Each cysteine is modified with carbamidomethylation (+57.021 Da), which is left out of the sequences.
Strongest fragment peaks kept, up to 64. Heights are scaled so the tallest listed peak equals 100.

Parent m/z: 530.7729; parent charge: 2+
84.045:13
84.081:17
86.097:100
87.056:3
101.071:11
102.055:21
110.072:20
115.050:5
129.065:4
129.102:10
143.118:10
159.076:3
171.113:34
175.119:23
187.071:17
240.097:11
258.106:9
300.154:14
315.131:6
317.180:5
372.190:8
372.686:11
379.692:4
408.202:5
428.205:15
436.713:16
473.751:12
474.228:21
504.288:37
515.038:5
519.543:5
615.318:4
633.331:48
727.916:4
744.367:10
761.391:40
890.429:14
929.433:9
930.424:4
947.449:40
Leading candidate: LGEQESK[GG]R
Confidence: 0.99
Mods: a diglycine remnant of ubiquitin on K7
Elemental formula: C42H73N15O17
Bonds covered: 6 of 7
Organism: Mus musculus
Precursor neutral mass: 1059.531 Da
Peak assignments:
84.045:13 imm. E-H2O
84.081:17 none
86.097:100 imm. L/I
87.056:3 none
101.071:11 imm. Q
102.055:21 imm. E
110.072:20 none
115.050:5 none
129.065:4 none
129.102:10 none
143.118:10 a2+
159.076:3 internal GE-CO
171.113:34 b2+
175.119:23 y1+
187.071:17 internal GE
240.097:11 internal EQ-H2O
258.106:9 internal EQ
300.154:14 b3+
315.131:6 internal GEQ
317.180:5 none
372.190:8 y5-H2O++
372.686:11 y5-NH3++
379.692:4 none
408.202:5 none
428.205:15 none
436.713:16 y6-H2O++
473.751:12 none
474.228:21 y7++
504.288:37 y3+
515.038:5 none
519.543:5 none
615.318:4 y4-H2O+
633.331:48 y4+
727.916:4 none
744.367:10 y5-NH3+
761.391:40 y5+
890.429:14 y6+
929.433:9 y7-H2O+
930.424:4 y7-NH3+
947.449:40 y7+

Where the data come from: The specimen is from Mus musculus. Sample details: material: macrophages; treatment: vehicle (PBS); extract: K-ε-GG ubiquitin remnant peptide enrichment. The enzyme used for digestion was trypsin. Recorded with HCD fragmentation (instrument: Q Exactive).